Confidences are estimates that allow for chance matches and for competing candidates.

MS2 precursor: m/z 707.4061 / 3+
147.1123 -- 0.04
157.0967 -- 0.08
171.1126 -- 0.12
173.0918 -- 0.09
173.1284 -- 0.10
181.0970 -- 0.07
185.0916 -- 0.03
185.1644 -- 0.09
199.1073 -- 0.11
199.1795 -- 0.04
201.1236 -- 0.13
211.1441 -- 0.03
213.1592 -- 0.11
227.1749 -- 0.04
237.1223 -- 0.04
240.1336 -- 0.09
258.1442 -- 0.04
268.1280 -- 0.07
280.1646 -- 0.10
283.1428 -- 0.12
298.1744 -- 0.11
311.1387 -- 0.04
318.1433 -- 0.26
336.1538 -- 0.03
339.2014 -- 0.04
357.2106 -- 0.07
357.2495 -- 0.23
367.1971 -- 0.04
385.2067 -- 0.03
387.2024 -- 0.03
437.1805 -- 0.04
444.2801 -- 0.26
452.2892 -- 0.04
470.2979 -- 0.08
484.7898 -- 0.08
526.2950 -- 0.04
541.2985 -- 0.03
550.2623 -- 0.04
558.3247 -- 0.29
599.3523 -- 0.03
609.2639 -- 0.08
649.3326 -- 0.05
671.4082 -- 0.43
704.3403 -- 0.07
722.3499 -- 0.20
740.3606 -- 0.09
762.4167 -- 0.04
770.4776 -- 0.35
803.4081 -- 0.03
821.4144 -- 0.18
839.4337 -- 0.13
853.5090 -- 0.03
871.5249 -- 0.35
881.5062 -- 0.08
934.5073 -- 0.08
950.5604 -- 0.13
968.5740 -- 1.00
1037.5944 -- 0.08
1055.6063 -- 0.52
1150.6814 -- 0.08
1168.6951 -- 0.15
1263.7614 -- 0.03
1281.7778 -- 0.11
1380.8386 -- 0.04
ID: ATYFGSIVLLSPTVINSPLK (99%)
Mods: none
Formula: C100H162N22O28
Calculated mass: 2119.1929 Da
Mass error: +1.7 ppm
Measured neutral mass: 2119.196 Da
Peak labels: 968.57: y9 | 1055.61: y10 | 671.41: y6 | 770.48: y7 | 871.52: y8 | 558.32: y5 | 318.14: b3-H2O | 444.28: y4 | 357.25: y3 | 722.35: b7-H2O | 821.41: b8-H2O | 1168.70: y11 | 839.43: b8 | 201.12: SI internal | 950.56: y9-H2O | 171.11: PT-CO internal | 283.14: YF-CO internal | 199.11: PT internal | 298.17: LSP internal | 213.16: IV internal | 1281.78: y12 | 173.13: SI-CO internal | 280.16: LSP-H2O internal | 173.09: b2 | 740.36: b7 | 240.13: GSI-H2O internal | 185.16: IV-CO internal | 1150.68: y11-H2O | 484.79: y9^2+ | 934.51: b9-H2O | 1037.59: y10-H2O | 609.26: b6-H2O | 157.10: SP-CO internal | 181.10: PT-H2O internal | 357.21: GSIV internal | 258.14: GSI internal | 311.14: YF internal | 227.17: LL internal | 199.18: LL-CO internal | 147.11: y1 | 1380.84: y13 | 541.30: y5-NH3 | 1263.76: y12-H2O | 853.51: y8-H2O | 211.14: PL internal | 185.09: SP internal | 385.21: SPTV internal | 336.15: b3

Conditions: Enzyme: trypsin. Run on Q Exactive Plus.